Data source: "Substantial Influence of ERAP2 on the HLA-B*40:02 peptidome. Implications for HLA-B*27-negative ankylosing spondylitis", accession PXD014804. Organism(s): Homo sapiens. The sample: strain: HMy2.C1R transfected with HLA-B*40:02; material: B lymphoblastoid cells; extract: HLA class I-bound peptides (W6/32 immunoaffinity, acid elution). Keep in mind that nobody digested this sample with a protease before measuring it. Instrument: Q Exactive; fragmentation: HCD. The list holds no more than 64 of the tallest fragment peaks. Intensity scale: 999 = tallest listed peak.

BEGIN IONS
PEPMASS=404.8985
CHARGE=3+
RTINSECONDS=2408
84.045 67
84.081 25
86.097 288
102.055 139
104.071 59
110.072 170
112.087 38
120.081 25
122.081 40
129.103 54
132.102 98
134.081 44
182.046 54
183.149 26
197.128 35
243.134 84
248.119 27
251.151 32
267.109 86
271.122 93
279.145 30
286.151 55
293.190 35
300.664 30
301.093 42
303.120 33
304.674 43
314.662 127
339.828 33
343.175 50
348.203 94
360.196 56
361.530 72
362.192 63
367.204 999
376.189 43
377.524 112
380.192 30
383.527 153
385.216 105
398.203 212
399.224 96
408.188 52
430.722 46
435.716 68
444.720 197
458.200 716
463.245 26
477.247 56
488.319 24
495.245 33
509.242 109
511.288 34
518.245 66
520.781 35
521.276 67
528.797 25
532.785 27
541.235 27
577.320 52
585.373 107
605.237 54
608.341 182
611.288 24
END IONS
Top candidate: REGERPSLRL
Probability: 99%
Not ruled out: nothing close
PTMs: none | Mass error: +0.2 ppm | Explained intensity: 20% | Cleavages seen: 7 of 9 | Protein match: Eukaryotic translation initiation factor 3 subunit M (EIF3M, Q7L2H7) | Organism: Homo sapiens
Explained peaks:
imm. L/I	86.097
imm. E	102.055
b5++	314.662
y5	585.373
y1	132.102
p-NH3+++	399.224
imm. E-H2O	84.045
b2	286.151
b3	343.175
imm. R-NH3	112.087
y5++	293.190
b9-NH3++	532.785
b8++	463.245
y9++	528.797
y4	488.319
b5-NH3	611.288
Probably mixed in: REGDM[Oxidation]PIHEL [z=3] - y3 398.203, b4 458.200, y4 511.288, b5 605.237, y5 608.341